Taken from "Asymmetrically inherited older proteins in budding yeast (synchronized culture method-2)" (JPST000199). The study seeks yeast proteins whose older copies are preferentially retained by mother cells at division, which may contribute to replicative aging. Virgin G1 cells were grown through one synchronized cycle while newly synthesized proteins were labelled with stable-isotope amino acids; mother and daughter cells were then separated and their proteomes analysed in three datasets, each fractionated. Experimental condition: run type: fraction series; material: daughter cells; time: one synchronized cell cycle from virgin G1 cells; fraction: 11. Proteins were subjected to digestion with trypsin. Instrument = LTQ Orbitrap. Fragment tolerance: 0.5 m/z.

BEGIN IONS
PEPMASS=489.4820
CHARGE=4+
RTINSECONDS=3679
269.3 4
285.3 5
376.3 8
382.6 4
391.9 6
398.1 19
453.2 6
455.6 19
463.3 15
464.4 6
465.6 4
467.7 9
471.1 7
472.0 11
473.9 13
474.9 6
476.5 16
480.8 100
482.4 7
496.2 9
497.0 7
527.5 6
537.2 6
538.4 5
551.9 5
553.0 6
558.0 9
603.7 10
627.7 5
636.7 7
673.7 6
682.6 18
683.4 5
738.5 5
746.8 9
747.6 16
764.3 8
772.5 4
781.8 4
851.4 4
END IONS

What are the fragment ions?
376.3	y4
463.3	y5 +S
764.3	y8 +GDE
851.4	y9 +S
558.0	y16+++
285.3	b2 +FH
537.2	b4 +DH
269.3	b4++
496.2	b8++
553.0	b9++ +L
398.1	b10+++ +S
682.6	b12++ +GD
455.6	b12+++
746.8	b13++ +E
473.9	y14+++ or y10-H2O++
603.7	y17+++ or b17+++
464.4	y5 iso1

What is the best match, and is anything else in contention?
FHDHFGIHLSGDESSAAK
Probability correct: 99%

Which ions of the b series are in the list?
b2, b4, b8, b9, b10, b12 and b13.

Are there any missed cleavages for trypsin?
It has none.